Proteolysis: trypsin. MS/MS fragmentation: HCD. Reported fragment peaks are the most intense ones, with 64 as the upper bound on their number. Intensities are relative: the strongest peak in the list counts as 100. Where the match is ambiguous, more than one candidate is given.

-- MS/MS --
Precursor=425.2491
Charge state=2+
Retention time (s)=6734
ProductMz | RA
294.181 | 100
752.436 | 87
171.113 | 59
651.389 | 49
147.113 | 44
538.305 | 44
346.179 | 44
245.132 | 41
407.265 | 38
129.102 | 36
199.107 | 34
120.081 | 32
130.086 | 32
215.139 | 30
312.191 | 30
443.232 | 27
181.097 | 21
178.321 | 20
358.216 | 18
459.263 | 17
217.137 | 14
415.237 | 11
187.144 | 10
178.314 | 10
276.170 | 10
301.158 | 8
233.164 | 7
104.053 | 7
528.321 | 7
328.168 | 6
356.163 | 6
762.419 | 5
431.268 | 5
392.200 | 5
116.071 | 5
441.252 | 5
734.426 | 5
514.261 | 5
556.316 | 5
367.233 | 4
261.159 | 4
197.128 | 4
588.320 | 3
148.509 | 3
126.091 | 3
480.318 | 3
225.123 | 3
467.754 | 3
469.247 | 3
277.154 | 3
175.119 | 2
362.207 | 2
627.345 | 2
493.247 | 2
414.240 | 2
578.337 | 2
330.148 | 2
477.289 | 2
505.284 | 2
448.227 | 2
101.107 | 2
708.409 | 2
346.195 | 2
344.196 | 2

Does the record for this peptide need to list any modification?
No modification to report.

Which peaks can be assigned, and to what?
imm K 101.107; imm M 104.053; imm F 120.081; y1-18 129.102; y1-17 130.086; y1 147.113; a2 171.113; b2-18 181.097; int TL-28 187.144; int TL-18 197.128; b2 199.107; int TL 215.139; int LM-28 217.137; int LF-28 233.164; int LM 245.132; int LF 261.159; y2-18 276.170; y2-17 277.154; y2 294.181; b3 312.191; int TLM-18 328.168; int TLM 346.179; int LML 358.216; int MLF 392.200; y3 407.265; a4 415.237; b4 443.232; int TLML 459.263; int LMLF 505.284; a5 528.321; y4 538.305; b5 556.316; y5 651.389; y6-18 734.426; y6 752.436

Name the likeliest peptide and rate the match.
PTLMLFK
Certainty: 0.99

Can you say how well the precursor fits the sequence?
Computed m/z 425.2488, giving +0.8 ppm error.

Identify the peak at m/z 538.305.
You are looking at y4 at m/z 538.305, which corresponds to the last 4 residues (MLFK), charge 1+.